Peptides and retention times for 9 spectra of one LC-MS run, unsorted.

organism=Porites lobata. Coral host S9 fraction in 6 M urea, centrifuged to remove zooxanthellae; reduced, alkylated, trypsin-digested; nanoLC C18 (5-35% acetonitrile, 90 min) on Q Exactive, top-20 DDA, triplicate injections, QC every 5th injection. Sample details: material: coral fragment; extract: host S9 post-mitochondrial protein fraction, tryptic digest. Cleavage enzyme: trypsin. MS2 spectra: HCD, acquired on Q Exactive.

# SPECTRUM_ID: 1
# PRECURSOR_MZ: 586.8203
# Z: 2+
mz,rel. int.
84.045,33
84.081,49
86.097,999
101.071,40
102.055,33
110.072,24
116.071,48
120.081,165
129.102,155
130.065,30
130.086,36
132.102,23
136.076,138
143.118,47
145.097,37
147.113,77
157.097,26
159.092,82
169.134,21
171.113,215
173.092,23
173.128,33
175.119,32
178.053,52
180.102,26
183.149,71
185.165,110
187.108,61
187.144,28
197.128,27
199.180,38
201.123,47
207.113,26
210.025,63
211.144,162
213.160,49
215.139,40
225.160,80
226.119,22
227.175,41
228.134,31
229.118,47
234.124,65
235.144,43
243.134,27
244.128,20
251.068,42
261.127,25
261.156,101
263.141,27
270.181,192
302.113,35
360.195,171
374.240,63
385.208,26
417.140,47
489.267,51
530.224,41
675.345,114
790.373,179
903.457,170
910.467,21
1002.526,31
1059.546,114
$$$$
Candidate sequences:
  IGVLDWDLNK (99%)
Fragment assignments: {"y1+": 147.113, "y2+": 261.156, "y3+": 374.240, "y4+": 489.267, "y5+": 675.345, "y6+": 790.373, "y7+": 903.457, "y8+": 1002.526, "y9+": 1059.546, "b2+": 171.113, "b3+": 270.181, "y1-H2O+": 129.102, "y1-NH3+": 130.086, "y2-NH3+": 244.128, "a2+": 143.118, "int(GV)": 157.097, "int(VL-CO)": 185.165, "int(LD-CO)": 201.123, "int(VL)": 213.160, "int(LN)": 228.134, "int(LD)": 229.118, "int(DW)": 302.113, "int(GVLD)": 385.208, "int(DWD)": 417.140, "int(LDWD)": 530.224, "immonium K-NH3": 84.081, "immonium L/I": 86.097, "immonium W": 159.092}
Eluted at 70.6 min

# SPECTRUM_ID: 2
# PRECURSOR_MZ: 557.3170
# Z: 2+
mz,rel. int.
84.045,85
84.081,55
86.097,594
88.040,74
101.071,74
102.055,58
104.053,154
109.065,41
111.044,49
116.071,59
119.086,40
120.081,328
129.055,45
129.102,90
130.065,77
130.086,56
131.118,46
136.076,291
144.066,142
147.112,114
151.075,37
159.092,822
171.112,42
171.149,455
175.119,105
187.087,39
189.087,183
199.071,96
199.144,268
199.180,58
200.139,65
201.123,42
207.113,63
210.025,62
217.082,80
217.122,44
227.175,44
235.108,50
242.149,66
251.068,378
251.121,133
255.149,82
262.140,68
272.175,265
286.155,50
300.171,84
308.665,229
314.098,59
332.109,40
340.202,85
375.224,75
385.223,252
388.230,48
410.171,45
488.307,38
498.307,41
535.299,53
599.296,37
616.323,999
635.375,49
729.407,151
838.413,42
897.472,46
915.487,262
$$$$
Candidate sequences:
  VVWLPALC[Carbamidomethyl]R (95%)
Fragment assignments: {"y1+": 175.119, "y5+": 616.323, "y5++": 308.665, "y6+": 729.407, "y7+": 915.487, "b2+": 199.144, "b3+": 385.223, "b4+": 498.307, "y5-NH3+": 599.296, "a2+": 171.149, "int(WL-CO)": 272.175, "int(VW)": 286.155, "int(WL)": 300.171, "immonium L/I": 86.097, "immonium W": 159.092}
Eluted at 70.7 min

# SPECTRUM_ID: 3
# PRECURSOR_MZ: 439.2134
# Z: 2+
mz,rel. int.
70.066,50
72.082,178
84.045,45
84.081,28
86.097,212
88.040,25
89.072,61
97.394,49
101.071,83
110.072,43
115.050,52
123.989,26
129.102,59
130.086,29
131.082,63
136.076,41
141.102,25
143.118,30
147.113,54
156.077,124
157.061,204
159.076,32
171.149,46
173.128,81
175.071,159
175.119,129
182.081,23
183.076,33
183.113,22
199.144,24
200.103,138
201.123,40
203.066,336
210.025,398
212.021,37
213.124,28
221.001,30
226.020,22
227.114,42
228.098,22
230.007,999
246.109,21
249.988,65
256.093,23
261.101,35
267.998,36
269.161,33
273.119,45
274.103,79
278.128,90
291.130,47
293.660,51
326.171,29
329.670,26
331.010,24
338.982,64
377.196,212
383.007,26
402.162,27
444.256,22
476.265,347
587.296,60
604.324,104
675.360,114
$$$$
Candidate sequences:
  SDAQVVCR (99%)
Fragment assignments: {"y1+": 175.119, "y2+": 278.128, "y3+": 377.196, "y4+": 476.265, "y5+": 604.324, "y6+": 675.360, "b2+": 203.066, "b3+": 274.103, "b4+": 402.162, "y2-NH3+": 261.101, "y5-NH3+": 587.296, "y6-NH3++": 329.670, "b3-H2O+": 256.093, "a2+": 175.071, "a3+": 246.109, "immonium V": 72.082, "immonium Q-NH3": 84.045, "immonium D": 88.040, "immonium Q": 101.071}
Eluted at 22.2 min

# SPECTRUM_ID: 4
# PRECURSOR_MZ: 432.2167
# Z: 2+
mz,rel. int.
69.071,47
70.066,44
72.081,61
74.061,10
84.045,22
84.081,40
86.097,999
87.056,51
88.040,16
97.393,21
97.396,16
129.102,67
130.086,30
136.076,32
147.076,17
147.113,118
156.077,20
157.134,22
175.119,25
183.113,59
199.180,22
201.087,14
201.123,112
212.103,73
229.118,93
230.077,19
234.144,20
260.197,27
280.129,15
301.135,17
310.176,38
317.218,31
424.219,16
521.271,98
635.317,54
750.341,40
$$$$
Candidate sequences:
  IDNPNYK (99%)
Fragment assignments: {"y1+": 147.113, "y2+": 310.176, "y3+": 424.219, "y4+": 521.271, "y5+": 635.317, "y6+": 750.341, "b2+": 229.118, "y1-H2O+": 129.102, "y1-NH3+": 130.086, "a2+": 201.123, "int(NP)": 212.103, "int(DN)": 230.077, "immonium P": 70.066, "immonium K-NH3": 84.081, "immonium L/I": 86.097, "immonium N": 87.056, "immonium D": 88.040, "immonium Y": 136.076}
Eluted at 21.3 min

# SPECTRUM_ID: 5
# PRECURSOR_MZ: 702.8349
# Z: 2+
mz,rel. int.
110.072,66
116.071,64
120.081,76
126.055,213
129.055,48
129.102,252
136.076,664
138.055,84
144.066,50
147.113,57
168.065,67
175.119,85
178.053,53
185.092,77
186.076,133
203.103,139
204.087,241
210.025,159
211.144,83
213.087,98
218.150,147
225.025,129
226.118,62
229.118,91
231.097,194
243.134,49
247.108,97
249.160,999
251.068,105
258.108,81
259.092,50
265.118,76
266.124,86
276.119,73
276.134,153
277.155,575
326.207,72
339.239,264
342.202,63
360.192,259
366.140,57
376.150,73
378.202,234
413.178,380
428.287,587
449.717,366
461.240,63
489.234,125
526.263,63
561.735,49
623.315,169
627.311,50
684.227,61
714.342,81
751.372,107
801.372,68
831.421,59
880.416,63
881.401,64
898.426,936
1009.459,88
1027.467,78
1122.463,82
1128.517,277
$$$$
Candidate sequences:
  LYTEPSSTLHQE (99%)
Fragment assignments: {"y2+": 276.119, "y3+": 413.178, "y4+": 526.263, "y5+": 627.311, "y6+": 714.342, "y7+": 801.372, "y8+": 898.426, "y8++": 449.717, "y9+": 1027.467, "y10+": 1128.517, "b2+": 277.155, "b3+": 378.202, "y2-H2O+": 258.108, "y2-NH3+": 259.092, "y8-H2O+": 880.416, "y8-NH3+": 881.401, "y9-H2O+": 1009.459, "b3-H2O+": 360.192, "b4-H2O+": 489.234, "a2+": 249.160, "int(PS)": 185.092, "int(TE-CO)": 203.103, "int(TE-H2O)": 213.087, "int(TE)": 231.097, "int(YT-H2O)": 247.108, "int(YT)": 265.118, "int(HQ)": 266.124, "int(PSSTLH)": 623.315, "immonium H": 110.072, "immonium Y": 136.076}
Eluted at 37.2 min

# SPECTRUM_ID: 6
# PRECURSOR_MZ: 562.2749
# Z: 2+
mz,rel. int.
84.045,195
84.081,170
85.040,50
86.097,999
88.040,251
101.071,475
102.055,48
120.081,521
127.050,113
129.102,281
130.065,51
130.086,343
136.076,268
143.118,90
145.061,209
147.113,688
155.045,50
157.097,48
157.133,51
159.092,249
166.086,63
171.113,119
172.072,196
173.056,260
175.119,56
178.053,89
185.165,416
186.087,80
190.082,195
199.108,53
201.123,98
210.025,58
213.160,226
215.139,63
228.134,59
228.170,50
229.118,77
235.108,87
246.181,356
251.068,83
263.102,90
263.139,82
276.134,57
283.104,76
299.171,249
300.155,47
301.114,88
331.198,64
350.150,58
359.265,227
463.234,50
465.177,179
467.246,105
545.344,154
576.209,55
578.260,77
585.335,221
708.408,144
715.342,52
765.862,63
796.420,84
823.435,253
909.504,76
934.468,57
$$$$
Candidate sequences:
  DGQDYWLVK (99%)
Fragment assignments: {"y1+": 147.113, "y2+": 246.181, "y3+": 359.265, "y4+": 545.344, "y5+": 708.408, "y6+": 823.435, "b2+": 173.056, "b3+": 301.114, "y1-H2O+": 129.102, "y1-NH3+": 130.086, "y2-H2O+": 228.170, "y7-NH3+": 934.468, "y7-H2O++": 467.246, "b2-H2O+": 155.045, "b3-H2O+": 283.104, "a1+": 88.040, "a2+": 145.061, "int(LV-CO)": 185.165, "int(GQ)": 186.087, "int(LV)": 213.160, "int(YW)": 350.150, "int(YWL)": 463.234, "int(DYW)": 465.177, "int(DYWL)": 578.260, "immonium Q-NH3": 84.045, "immonium K-NH3": 84.081, "immonium L/I": 86.097, "immonium Q": 101.071, "immonium Y": 136.076, "immonium W": 159.092}
Eluted at 58.5 min

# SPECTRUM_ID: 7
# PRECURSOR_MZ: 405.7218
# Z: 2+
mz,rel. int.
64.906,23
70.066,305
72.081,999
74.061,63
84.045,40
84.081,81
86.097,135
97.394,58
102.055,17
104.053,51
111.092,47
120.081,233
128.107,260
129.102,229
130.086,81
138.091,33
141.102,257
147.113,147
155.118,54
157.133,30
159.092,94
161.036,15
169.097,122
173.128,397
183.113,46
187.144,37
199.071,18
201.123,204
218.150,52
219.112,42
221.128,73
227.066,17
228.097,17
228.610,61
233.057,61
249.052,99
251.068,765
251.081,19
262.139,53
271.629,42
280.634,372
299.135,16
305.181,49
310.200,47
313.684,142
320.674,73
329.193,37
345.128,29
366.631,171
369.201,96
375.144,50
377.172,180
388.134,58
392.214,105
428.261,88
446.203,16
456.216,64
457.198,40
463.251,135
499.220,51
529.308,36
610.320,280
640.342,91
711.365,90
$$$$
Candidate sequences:
  VTFASSAK (99%)
Fragment assignments: {"y1+": 147.113, "y2+": 218.150, "y3+": 305.181, "y4+": 392.214, "y5+": 463.251, "y6+": 610.320, "y7+": 711.365, "b2+": 201.123, "y1-H2O+": 129.102, "y1-NH3+": 130.086, "b2-H2O+": 183.113, "a2+": 173.128, "immonium V": 72.081, "immonium T": 74.061, "immonium K-NH3": 84.081, "immonium F": 120.081}
Eluted at 25.4 min

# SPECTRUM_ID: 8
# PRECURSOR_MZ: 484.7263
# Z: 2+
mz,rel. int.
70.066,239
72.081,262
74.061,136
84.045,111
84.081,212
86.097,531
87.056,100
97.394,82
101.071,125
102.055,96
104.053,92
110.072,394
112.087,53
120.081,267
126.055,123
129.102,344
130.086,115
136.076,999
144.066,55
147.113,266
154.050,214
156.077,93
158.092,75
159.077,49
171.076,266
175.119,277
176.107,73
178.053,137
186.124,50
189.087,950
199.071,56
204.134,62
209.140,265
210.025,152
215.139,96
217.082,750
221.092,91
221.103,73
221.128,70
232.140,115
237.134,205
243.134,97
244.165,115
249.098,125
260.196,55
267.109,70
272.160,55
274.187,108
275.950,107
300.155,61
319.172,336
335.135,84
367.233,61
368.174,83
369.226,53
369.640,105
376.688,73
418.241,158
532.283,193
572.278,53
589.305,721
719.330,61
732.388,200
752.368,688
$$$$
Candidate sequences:
  SEYGNVSGR (99%)
Fragment assignments: {"y1+": 175.119, "y2+": 232.140, "y3+": 319.172, "y4+": 418.241, "y5+": 532.283, "y6+": 589.305, "y7+": 752.368, "y7++": 376.688, "b2+": 217.082, "y1-NH3+": 158.092, "y6-NH3+": 572.278, "y7-NH3++": 368.174, "b2-H2O+": 199.071, "a2+": 189.087, "int(YG)": 221.092, "int(YGN)": 335.135, "immonium V": 72.081, "immonium E-H2O": 84.045, "immonium N": 87.056, "immonium E": 102.055, "immonium R-NH3": 112.087, "immonium Y": 136.076}
Eluted at 22.6 min

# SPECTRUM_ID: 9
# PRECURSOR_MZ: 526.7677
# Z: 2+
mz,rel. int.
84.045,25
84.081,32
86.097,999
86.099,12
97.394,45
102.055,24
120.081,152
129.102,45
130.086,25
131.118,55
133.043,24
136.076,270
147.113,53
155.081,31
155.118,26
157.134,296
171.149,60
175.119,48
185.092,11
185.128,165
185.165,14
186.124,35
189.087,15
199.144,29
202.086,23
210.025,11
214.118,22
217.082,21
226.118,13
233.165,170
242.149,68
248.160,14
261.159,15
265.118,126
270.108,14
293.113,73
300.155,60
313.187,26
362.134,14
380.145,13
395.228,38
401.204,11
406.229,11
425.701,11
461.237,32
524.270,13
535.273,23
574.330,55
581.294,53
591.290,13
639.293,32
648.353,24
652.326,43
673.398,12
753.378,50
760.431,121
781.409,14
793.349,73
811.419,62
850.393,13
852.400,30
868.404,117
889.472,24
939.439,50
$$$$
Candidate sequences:
  LADTAGEFTK (99%)
Fragment assignments: {"y1+": 147.113, "y2+": 248.160, "y3+": 395.228, "y4+": 524.270, "y5+": 581.294, "y6+": 652.326, "y7+": 753.378, "y8+": 868.404, "y9+": 939.439, "b2+": 185.128, "b3+": 300.155, "b4+": 401.204, "y1-H2O+": 129.102, "y1-NH3+": 130.086, "y8-H2O+": 850.393, "y8-H2O++": 425.701, "a2+": 157.134, "int(DT-CO)": 189.087, "int(DT)": 217.082, "immonium E-H2O": 84.045, "immonium K-NH3": 84.081, "immonium L/I": 86.097, "immonium E": 102.055, "immonium F": 120.081}
Eluted at 35.2 min